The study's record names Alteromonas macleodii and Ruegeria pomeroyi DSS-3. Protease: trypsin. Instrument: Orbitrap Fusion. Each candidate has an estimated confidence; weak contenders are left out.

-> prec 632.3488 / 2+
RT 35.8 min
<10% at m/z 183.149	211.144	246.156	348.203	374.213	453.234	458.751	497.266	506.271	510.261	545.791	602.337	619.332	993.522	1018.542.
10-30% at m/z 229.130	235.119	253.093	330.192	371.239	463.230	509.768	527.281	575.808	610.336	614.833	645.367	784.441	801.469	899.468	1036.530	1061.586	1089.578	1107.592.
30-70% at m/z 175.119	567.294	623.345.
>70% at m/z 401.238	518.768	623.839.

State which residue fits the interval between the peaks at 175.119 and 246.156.
Measured gap 71.037 versus residue mass 71.037: a match to alanine (A).

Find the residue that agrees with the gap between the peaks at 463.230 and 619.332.
The gap comes to 156.102. The residue that fits is arginine (R), residue mass 156.101.

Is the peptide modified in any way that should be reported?
No reportable modification.

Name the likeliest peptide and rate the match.
LPHDRGTLGAAR
Chance of being right: 0.99

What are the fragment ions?
623.839 (precursor-NH3^2+), 401.238 (y8^2+), 518.768 (y10-NH3^2+), 175.119 (y1), 623.345 (precursor-H2O^2+), 567.294 (y11-NH3^2+), 645.367 (y7), 527.281 (y10^2+), 899.468 (y9-NH3), 575.808 (y11^2+), 1089.578 (b11), 1036.530 (y10-NH3), 1061.586 (a11), 463.230 (b4), 330.192 (b3-H2O), 235.119 (int(PH)), 253.093 (int(HD)), 801.469 (y8), 784.441 (y8-NH3), 229.130 (y2-NH3), 458.751 (y9^2+), 183.149 (a2), 1018.542 (b10), 374.213 (y4), 246.156 (y2), 348.203 (b3), 211.144 (b2), 619.332 (b5)

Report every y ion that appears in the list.
y1, y2, y4, y7, y8, y9, y10 and y11.

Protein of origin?
Peptidyl-prolyl cis-trans isomerase (SPO2234, Q5LR95, Ruegeria pomeroyi), residues 95 to 106.

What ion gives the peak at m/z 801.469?
Peak at m/z 801.469, assigned y8: the last 8 residues (RGTLGAAR), charge 1+.

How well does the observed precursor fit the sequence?
The theoretical value, m/z 632.3495, yields a relative error of -1.0 ppm.